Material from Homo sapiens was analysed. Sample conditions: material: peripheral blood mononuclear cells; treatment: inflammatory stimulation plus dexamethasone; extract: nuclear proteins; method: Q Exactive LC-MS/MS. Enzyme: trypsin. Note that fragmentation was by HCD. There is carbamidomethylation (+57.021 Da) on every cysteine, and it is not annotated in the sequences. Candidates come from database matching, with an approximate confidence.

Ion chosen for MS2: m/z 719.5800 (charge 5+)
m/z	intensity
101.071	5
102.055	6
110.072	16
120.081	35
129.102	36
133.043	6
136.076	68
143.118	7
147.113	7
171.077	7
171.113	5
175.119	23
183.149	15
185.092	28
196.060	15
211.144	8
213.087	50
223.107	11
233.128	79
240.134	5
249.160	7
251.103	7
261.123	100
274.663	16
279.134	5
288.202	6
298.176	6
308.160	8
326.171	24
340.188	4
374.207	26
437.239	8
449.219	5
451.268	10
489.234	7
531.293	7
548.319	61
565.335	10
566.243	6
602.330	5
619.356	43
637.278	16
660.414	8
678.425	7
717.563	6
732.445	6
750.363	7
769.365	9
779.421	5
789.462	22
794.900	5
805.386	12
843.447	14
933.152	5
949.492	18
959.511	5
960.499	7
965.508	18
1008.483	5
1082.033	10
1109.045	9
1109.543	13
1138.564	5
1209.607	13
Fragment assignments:
101.071 immonium Q
102.055 immonium E
110.072 immonium H
133.043 immonium C(cam)
136.076 immonium Y
143.118 GI-CO internal
171.113 GI internal
175.119 y1
183.149 PI-CO internal
185.092 a2
211.144 PI internal
213.087 b2
233.128 PY-CO internal
261.123 PY internal
274.663 y4^2+
288.202 y2
298.176 a3
308.160 b3-H2O
326.171 b3
340.188 PLE internal
374.207 IPY internal
437.239 PPLE internal
451.268 y3
531.293 y4-NH3
548.319 y4
565.335 PPLEK internal
602.330 y5-NH3
619.356 y5
732.445 y6
789.462 y7
933.152 y23^3+
949.492 y8
965.508 y24^3+
1109.045 y18^2+
1109.543 y18^2+ isotope
1209.607 y10
Possible identities:
  DPIPYLPPLEKLPHEKHHNQPYCGIAPYIR as its M+1 isotope [fairly confident, 85%]
Elemental formula: C167H250N44O43S
Protein's organism: Homo sapiens
Observed mass: 3592.864 Da (M+1 peak)